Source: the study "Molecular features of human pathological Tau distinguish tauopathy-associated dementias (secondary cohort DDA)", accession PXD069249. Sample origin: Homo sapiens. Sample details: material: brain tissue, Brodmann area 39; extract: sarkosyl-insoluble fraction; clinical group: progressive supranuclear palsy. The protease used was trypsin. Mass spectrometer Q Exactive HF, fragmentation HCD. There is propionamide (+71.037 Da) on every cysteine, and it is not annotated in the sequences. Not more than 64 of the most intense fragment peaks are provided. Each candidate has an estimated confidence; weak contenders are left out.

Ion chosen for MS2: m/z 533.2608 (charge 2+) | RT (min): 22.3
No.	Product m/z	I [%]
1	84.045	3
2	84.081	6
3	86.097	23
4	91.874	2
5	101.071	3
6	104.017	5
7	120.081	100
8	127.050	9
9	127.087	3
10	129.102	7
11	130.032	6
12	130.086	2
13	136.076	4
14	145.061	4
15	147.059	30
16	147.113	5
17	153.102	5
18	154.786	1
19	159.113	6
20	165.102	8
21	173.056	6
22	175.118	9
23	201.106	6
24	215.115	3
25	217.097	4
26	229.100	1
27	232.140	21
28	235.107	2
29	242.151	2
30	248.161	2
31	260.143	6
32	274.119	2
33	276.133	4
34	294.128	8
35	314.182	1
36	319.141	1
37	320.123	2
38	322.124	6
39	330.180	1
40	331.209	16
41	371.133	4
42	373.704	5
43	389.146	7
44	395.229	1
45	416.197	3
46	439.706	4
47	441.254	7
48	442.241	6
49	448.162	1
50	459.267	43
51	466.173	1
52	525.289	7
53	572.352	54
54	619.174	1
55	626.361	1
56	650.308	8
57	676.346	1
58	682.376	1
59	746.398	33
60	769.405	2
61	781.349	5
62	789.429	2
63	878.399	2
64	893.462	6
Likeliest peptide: GDFCIQVGR - 99%
Chemical formula: C45H72N14O14S; Calculated monoisotopic mass: 1064.5073 Da; Matched intensity: 67%; Backbone bonds with an ion: 7 of 8; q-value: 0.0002; Observed mass: 1064.507 Da; Residues whose order the peaks leave open: G1-D2
Identified fragments: 84.045 -> imm(Q-NH3), 86.097 -> imm(L/I), 101.071 -> imm(Q), 120.081 -> imm(F), 145.061 -> a2, 173.056 -> b2, 175.118 -> y1, 215.115 -> y2-NH3, 232.140 -> y2, 242.151 -> internal-IQ, 294.128 -> internal-FC-CO, 314.182 -> y3-NH3, 320.123 -> b3, 322.124 -> internal-FC, 331.209 -> y3, 373.704 -> y6++, 416.197 -> internal-CIQ, 441.254 -> y4-H2O, 442.241 -> y4-NH3, 459.267 -> y4, 572.352 -> y5, 746.398 -> y6, 893.462 -> y7